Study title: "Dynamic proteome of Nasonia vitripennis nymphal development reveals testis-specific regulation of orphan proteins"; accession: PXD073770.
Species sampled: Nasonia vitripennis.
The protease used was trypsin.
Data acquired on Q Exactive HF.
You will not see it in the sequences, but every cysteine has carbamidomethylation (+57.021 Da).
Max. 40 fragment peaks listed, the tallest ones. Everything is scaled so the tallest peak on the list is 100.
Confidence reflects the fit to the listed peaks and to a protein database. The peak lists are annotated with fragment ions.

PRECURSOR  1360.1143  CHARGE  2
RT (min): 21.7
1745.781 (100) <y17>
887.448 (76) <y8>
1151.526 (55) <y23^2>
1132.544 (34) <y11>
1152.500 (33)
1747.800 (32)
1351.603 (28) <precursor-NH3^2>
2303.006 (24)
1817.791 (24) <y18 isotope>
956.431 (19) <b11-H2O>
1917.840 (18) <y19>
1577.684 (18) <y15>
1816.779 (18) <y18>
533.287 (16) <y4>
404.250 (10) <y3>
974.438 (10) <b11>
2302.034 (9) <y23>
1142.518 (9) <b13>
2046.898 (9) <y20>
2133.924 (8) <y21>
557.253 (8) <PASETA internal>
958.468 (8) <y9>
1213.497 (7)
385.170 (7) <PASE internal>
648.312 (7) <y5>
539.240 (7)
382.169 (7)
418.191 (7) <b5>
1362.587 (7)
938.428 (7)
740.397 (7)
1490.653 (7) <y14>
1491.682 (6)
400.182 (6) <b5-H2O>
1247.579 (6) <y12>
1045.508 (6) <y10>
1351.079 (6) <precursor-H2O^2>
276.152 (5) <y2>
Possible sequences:
- TSTGAPASETAPASENDSSAPAADEKKE 0.99
Modifications: none
Formula: C109H175N31O50
Precursor error: +1.3 ppm
Matched intensity: 80%
Cleavages seen: 17 of 27
Source protein: Uncharacterized protein (100116625, A0A7M7G319)
Residues: 220-247
Measured neutral mass: 2718.214 Da